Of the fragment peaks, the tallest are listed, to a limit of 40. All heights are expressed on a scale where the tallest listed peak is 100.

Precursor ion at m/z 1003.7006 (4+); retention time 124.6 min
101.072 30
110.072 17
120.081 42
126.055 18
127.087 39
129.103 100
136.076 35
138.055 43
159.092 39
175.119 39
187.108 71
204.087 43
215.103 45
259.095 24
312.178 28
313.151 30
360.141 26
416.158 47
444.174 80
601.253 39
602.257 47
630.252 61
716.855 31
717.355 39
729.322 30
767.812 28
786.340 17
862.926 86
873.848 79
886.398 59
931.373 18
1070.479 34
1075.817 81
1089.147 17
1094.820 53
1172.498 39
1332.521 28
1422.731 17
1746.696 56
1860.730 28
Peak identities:
110.072,Imm-H
159.092,Imm-W
175.119,y1
187.108,a2
215.103,b2
312.178,y2
416.158,internal-NDW
444.174,b4
601.253,y4
602.257,a5
630.252,b5
729.322,b6
767.812,y12^2+
786.340,b7
873.848,y14^2+
886.398,y6
1075.817,y28^3+
1094.820,y29^3+
1172.498,y9
1332.521,y10
1746.696,y14
1860.730,y15
Peptide: DVNDWVGPPNDNGVTKEVTINPDTTC(+57.02)GNDWVC(+57.02)EHR picked at isotope +1 (0.65) or DVNDWVGPPNDN(+0.98)GVTKEVTINPDTTC(+57.02)GNDWVC(+57.02)EHR (0.10) or DVNDWVGPPNDNGVTKEVTIN(+0.98)PDTTC(+57.02)GNDWVC(+57.02)EHR (0.10) or other (0.15)
Measured neutral mass: 4010.773 Da (M+1 peak)

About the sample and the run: The sample analysed here came from Homo sapiens. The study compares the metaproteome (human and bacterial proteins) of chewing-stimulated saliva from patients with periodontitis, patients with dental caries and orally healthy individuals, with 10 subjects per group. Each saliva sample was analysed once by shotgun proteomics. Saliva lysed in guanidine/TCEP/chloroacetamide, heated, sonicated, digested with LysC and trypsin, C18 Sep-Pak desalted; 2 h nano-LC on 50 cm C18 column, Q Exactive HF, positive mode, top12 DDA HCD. Experimental condition: material: stimulated saliva; extract: LysC and trypsin digest; method: nano-LC C18 reversed phase, Q Exactive HF, top12 DDA HCD. Digested with trypsin. The peptide ions were fragmented by HCD.